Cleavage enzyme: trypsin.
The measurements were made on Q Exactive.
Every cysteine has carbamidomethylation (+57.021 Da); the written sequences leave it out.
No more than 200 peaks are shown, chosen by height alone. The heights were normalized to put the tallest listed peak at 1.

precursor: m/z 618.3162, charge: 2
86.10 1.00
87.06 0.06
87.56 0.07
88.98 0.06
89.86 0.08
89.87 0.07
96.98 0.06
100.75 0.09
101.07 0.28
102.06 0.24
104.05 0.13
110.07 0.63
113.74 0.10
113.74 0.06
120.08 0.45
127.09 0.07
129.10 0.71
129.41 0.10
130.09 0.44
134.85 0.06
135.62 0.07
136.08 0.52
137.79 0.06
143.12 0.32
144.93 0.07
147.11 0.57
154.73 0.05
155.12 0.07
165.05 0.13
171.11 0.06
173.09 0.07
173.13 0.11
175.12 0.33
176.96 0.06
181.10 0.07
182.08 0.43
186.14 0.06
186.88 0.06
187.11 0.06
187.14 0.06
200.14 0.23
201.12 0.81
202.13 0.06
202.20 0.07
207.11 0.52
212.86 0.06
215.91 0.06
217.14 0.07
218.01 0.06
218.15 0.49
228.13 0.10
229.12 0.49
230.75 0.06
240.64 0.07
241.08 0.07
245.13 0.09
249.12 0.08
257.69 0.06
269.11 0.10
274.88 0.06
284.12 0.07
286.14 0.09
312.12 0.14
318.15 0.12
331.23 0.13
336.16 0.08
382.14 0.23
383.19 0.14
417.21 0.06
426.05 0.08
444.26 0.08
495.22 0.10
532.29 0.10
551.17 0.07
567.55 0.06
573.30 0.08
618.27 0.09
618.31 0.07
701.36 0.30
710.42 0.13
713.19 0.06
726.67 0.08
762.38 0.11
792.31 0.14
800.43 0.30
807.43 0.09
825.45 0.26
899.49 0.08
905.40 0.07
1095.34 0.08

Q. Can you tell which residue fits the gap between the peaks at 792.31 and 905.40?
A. The observed gap, 113.09, agrees with the residue mass of leucine or isoleucine (L/I), 113.08.

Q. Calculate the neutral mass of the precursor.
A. Evaluating 2 × (m/z − 1.00728) gives 1234.618 Da.

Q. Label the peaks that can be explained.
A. 147.11 is y1 | 218.15 is y2 | 331.23 is y3 | 710.42 is y6 | 825.45 is y7 | 241.08 is b2 | 312.12 is b3 | 792.31 is b7 | 905.40 is b8 | 129.10 is y1-H2O | 130.09 is y1-NH3 | 200.14 is y2-H2O | 201.12 is y2-NH3 | 807.43 is y7-H2O | 284.12 is a3 | 286.14 is internal AVD | 382.14 is internal DEH | 495.22 is internal DEHI | 86.10 is immonium L/I | 101.07 is immonium Q | 102.06 is immonium E | 110.07 is immonium H | 202.13 is y2-NH3 iso1

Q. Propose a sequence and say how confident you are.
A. (-17.03)-QEAVDEHILAK 0.99

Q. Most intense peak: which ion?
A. The ion observed at m/z 86.10 is immonium L/I. It represents the immonium ion of leucine or isoleucine.